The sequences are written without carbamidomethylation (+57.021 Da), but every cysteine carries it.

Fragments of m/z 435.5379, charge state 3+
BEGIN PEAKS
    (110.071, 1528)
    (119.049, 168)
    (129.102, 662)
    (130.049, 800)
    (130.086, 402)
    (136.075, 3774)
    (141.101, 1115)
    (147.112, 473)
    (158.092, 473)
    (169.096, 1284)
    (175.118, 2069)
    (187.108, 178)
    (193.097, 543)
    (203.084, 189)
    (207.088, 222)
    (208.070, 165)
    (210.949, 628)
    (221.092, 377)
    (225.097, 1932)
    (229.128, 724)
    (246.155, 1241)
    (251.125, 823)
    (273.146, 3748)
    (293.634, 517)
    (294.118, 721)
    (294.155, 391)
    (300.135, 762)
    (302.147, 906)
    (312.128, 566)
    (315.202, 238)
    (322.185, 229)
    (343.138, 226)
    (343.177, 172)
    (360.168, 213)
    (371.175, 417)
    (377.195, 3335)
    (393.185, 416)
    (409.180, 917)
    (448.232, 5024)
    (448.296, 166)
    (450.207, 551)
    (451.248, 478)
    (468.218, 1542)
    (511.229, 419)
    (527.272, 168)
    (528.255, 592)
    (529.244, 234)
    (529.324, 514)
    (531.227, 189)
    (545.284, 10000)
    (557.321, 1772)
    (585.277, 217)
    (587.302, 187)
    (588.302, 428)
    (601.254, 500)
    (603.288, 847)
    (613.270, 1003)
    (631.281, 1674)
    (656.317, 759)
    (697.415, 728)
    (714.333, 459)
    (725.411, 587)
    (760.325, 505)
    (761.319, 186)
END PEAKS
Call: SHSVGYEPAMAR, probability 99%
Formula: C55H85N17O18S | Precursor mass error: -4.6 ppm | Share of listed intensity explained: 76% | Backbone bonds with an ion: 9 of 11 | Protein: Probable tRNA methyltransferase 9B (TRMT9B, Q9P272) | Observed mass: 1303.592 Da | Order not shown by the fragments: S1-H2, V4-G5
Ion assignments:
  110.071 H immonium
  136.075 Y immonium
  141.101 int(PA-CO)
  158.092 y(1)-NH3
  169.096 int(PA)
  175.118 y(1)
  187.108 int(SV)
  193.097 int(GY-CO)
  203.084 int(AM)
  207.088 b(2)-H2O
  221.092 int(GY)
  225.097 b(2)
  229.128 y(2)-NH3
  246.155 y(2)
  273.146 y(5)++
  294.118 b(3)-H2O
  300.135 int(PAM)
  312.128 b(3)
  360.168 y(3)-NH3
  371.175 int(PAMA)
  377.195 y(3)
  393.185 b(4)-H2O
  448.232 y(4)
  450.207 b(5)-H2O
  468.218 b(5)
  528.255 y(5)-NH3
  545.284 y(5)
  603.288 a(6)
  613.270 b(6)-H2O
  631.281 b(6)
  656.317 y(6)-H2O
  760.325 b(7)

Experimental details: The sample under study is from Homo sapiens. Protease: trypsin. For these spectra the fragmentation method was HCD.